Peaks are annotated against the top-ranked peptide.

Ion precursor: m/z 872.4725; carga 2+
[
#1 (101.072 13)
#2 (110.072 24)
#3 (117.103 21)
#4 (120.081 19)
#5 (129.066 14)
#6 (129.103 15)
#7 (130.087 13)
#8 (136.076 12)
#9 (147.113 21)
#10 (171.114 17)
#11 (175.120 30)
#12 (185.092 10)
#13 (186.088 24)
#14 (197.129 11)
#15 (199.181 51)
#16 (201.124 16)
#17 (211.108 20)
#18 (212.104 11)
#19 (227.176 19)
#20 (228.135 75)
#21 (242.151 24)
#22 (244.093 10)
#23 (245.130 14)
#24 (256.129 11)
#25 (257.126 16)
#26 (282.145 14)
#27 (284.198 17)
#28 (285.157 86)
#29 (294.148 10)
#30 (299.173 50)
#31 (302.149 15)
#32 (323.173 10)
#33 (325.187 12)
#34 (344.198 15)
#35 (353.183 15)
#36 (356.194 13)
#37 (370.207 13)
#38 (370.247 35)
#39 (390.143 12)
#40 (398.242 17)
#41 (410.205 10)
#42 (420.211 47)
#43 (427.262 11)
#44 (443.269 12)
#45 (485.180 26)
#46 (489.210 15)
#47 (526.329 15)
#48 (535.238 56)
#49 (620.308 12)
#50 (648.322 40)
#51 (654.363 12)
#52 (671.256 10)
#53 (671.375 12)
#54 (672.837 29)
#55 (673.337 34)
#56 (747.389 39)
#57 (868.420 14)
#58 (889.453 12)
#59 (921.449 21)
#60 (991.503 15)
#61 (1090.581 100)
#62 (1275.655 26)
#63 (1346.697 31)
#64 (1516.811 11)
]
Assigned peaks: 147.113 y1 +K | 420.211 y4 +SGE | 535.238 y5 +N[+0.9840] | 648.322 y6 +L | 747.389 y7 +V | 1090.581 y10 +PFV | 1275.655 y12 +GQ | 1346.697 y13 +A | 1516.811 y15 +GI | 228.135 b2 +VQ | 285.157 b3 +G | 398.242 b4 +I | 654.363 b7 +AGQ | 129.103 y1-H2O | 130.087 y1-NH3 | 211.108 b2-NH3 | 370.247 a4 | 129.066 internal AG | 171.114 internal GI | 186.088 internal QG | 242.151 internal GIA | 245.130 internal PF | 257.126 internal AGQ | 299.173 internal QGI | 344.198 internal PFV | 370.207 internal QGIA | 443.269 internal PFVV | 671.375 internal PFVVLN[+0.9840] | 101.072 imm Q | 120.081 imm F
Interpretation: VQGIAGQPFVVLN[+0.9840]SGEK
Probability: 0.99
Modified residues: deamidation on N13
Formula: C78H126N20O25
Theoretical neutral mass: 1742.9203 Da
Precursor error: +5.8 ppm
Explained intensity: 61%
Bonds covered: 10 of 16
Protein match: Cingulin (CGN, Q9P2M7)
Position in protein: 57-73

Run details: The sample under study is from Homo sapiens. Experimental condition: method: Q Exactive, LC-MS/MS. Proteolytic enzyme: trypsin. Fragmentation | HCD.